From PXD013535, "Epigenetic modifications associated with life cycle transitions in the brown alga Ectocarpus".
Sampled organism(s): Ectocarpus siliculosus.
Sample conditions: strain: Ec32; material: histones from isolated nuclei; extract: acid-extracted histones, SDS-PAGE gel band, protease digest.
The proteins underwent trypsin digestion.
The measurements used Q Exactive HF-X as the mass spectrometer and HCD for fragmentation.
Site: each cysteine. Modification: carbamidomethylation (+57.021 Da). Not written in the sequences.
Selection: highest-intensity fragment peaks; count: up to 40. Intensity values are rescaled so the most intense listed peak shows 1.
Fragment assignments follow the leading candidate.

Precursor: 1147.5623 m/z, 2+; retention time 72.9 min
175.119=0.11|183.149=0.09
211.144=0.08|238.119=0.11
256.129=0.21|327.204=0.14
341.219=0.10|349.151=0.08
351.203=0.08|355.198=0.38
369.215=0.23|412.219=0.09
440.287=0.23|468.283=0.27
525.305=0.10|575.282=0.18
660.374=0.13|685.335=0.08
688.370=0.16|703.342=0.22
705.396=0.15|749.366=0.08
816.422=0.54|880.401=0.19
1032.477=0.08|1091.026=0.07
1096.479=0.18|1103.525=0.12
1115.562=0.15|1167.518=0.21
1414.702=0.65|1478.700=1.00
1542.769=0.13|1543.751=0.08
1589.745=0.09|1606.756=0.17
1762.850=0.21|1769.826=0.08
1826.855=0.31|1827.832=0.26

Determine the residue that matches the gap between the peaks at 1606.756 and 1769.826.
That is a gap of 163.070, so it matches tyrosine (Y) (residue mass 163.063).

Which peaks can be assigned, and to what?
175.119,y(1)
749.366,y(6)
880.401,y(7)
1096.479,y(9)
1167.518,y(10)
1478.700,y(13)
1606.756,y(14)
1769.826,y(15)
1826.855,y(16)
1091.026,y(20)²⁺
211.144,b(2)
369.215,b(4)
468.283,b(5)
525.305,b(6)
688.370,b(7)
816.422,b(8)
1032.477,y(9)-CH4SO
1103.525,y(10)-CH4SO
1414.702,y(13)-CH4SO
1542.769,y(14)-CH4SO
1589.745,y(14)-NH3
1762.850,y(16)-CH4SO
351.203,b(4)-H2O
183.149,a(2)
341.219,a(4)
440.287,a(5)
660.374,a(7)
1115.562,parent-CH4SO²⁺
238.119,int. PSA-H2O
256.129,int. PSA
349.151,int. GYQ
355.198,int. PSAV
412.219,int. PSAVG
575.282,int. PSAVGY

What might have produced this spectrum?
{"IPSAVGYQPTLATDMGM[+15.9949]LQER": "strong, 95%"}

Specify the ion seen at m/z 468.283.
Assignment for m/z 468.283: b(5), i.e. the first 5 residues (IPSAV), charge 1+.